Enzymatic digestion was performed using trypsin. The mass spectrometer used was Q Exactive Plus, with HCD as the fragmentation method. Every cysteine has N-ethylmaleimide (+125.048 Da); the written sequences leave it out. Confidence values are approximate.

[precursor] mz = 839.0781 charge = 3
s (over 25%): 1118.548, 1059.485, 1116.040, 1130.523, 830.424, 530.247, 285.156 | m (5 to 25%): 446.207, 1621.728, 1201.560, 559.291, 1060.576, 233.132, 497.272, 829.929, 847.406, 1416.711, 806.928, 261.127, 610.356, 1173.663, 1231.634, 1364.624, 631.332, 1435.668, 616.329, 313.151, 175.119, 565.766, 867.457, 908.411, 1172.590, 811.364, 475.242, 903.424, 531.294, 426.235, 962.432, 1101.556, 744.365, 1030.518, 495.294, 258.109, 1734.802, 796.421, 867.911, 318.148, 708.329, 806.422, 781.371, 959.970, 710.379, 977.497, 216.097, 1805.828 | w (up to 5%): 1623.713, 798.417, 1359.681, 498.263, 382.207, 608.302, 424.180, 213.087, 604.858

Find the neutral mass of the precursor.
2514.212 Da, obtained as 3 × (m/z − 1.00728).

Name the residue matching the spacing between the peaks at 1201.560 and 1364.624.
The gap amounts to 163.064; the matching residue is tyrosine (Y) at residue mass 163.063.

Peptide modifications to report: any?
None.

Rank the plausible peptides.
{"GVQPSQLAIGEAYAAPDSEGVYHR": 0.99}

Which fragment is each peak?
{"y1 +R": 175.119, "y3 +YH": 475.242, "y5 +GV": 631.332, "y7 +SE": 847.406, "y8 +D": 962.432, "y9 +P": 1059.485, "y9^2": 530.247, "y10 +A": 1130.523, "y10^2": 565.766, "y11 +A": 1201.560, "y12 +Y": 1364.624, "y13 +A": 1435.668, "y15 +GE": 1621.728, "y15^2": 811.364, "y16 +I": 1734.802, "y16^2": 867.911, "y17^2 +A": 903.424, "y18^2 +L": 959.970, "y21^2 +PSQ": 1116.040, "y21^3": 744.365, "b3 +GVQ": 285.156, "b4 +P": 382.207, "b7 +SQL": 710.379, "int. PD": 213.087, "int. SQ": 216.097, "int. GEA": 258.109, "int. QPS": 313.151, "int. PSQL": 426.235, "int. PSQLA": 497.272, "int. PSQLAI": 610.356}